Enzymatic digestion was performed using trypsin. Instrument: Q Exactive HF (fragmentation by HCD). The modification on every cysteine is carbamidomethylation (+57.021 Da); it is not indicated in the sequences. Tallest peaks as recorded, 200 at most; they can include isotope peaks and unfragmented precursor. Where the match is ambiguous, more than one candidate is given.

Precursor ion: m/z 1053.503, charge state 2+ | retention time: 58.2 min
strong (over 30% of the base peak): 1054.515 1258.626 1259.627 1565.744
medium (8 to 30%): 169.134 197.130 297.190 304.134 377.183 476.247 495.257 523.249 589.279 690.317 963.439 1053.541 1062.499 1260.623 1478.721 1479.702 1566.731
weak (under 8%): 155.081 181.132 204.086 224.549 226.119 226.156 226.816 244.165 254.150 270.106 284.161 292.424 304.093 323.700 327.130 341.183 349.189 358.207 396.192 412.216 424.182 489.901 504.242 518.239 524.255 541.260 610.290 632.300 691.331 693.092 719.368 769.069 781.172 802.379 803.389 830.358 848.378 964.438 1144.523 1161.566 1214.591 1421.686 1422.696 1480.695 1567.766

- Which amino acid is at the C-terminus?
  K = lysine.

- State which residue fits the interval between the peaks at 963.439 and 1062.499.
  The interval measures 99.060 and matches valine (V), residue mass 99.068.

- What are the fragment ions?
  244.165  y2
358.207  y3
518.239  y4
589.279  y5
690.317  y6
963.439  y8
1062.499  y9
1161.566  y10
1258.626  y11
1421.686  y12
1478.721  y13
1565.744  y14
541.260  b6
848.378  b9
226.156  y2-H2O
341.183  y3-NH3
270.106  b3-H2O
327.130  b4-H2O
424.182  b5-H2O
523.249  b6-H2O
610.290  b7-H2O
830.358  b9-H2O
155.081  int GP
169.134  int PV-CO
197.130  int PV
226.119  int AGP
254.150  int GPV
284.161  int PVS
504.242  int PVSGY
524.255  b6-H2O isotope
964.438  y8 isotope
1259.627  y11 isotope
1260.623  y11 2nd isotope
1422.696  y12 isotope

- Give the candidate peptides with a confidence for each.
  ESAGPVSGYPVVCITACNPK, secure